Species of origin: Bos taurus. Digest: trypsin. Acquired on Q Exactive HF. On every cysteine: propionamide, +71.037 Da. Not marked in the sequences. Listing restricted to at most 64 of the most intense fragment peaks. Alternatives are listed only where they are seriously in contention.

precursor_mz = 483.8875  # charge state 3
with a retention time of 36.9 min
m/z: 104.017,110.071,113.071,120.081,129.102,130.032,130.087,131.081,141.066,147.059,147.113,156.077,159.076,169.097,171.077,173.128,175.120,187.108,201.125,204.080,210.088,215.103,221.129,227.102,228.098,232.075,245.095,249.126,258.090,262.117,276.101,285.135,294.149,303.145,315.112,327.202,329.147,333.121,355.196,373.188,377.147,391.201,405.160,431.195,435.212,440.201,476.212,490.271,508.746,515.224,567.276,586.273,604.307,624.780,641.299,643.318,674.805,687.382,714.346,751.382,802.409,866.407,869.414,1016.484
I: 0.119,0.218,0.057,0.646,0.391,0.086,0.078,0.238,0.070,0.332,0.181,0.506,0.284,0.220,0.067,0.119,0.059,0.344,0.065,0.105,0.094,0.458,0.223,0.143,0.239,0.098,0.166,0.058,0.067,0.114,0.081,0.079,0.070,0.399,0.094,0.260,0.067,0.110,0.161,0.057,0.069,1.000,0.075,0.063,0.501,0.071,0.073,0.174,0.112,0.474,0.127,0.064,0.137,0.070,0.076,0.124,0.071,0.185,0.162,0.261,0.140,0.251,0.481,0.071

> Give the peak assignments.
110.07 [immonium H], 120.08 [immonium F], 131.08 [a2], 141.07 [b2-H2O], 156.08 [y1], 159.08 [b2], 285.14 [y2-H2O], 303.15 [y2], 315.11 [b3-H2O], 333.12 [b3], 355.20 [int(PEK)], 431.20 [y10+++], 435.21 [y7++], 508.75 [y8++], 515.22 [y4], 567.28 [int(PEKPD)], 643.32 [y5], 674.81 [y11++], 714.35 [int(PEKPDF)], 869.41 [y7], 1016.48 [y8]

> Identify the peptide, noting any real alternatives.
TGCTFPEKPDFH
Reliability: 99%
Probable second peptide in the scan: VDFNVPM(ox)K/2 at m/z 483.24, with 147.11 [y1], 215.10 [b2], 294.15 [y2], 391.20 [y3], 476.21 [b4], 490.27 [y4], 751.38 [y6], 866.41 [y7]